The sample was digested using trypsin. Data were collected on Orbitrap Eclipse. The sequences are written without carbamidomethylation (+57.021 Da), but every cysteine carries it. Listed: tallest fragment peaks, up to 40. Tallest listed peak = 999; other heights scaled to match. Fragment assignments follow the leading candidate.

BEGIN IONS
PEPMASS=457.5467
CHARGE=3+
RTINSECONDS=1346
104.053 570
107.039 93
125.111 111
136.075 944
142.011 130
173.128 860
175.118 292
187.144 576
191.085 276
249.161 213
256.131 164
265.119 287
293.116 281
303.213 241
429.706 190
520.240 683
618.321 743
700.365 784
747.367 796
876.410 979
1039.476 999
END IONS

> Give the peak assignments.
- 175.118: y1
- 303.213: y2
- 618.321: y5
- 747.367: y6
- 876.410: y7
- 1039.476: y8
- 520.240: y8++
- 429.706: y7-H2O++
- 191.085: a2
- 265.119: internal-YE-CO
- 293.116: internal-YE
- 104.053: imm. M
- 136.075: imm. Y

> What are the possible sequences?
MSIYEEGEEKR (prob. 99%)

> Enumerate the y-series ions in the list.
y1, y2, y5, y6, y7 and y8.